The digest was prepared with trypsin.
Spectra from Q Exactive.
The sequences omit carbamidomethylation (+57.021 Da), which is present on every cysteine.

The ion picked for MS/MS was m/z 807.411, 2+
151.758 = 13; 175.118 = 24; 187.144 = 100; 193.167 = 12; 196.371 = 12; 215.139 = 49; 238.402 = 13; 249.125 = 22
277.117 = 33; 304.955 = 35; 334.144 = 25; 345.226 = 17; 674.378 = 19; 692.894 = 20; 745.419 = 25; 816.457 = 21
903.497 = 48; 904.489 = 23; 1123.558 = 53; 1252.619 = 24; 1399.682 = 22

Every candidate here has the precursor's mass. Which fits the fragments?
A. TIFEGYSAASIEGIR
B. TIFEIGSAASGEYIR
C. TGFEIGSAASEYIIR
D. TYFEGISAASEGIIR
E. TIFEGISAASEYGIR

A. Counting the matched b and y ions gives 10 for A, 5 for B, 1 for C, 5 for D and 6 for E.

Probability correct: 99%
Annotated peaks: 187.14 a2; 1123.56 y11; 215.14 b2; 903.50 y9; 277.12 int FE; 745.42 y7; 1252.62 y12; 175.12 y1; 1399.68 y13; 249.13 int FE-CO; 816.46 y8; 674.38 y6; 345.23 y3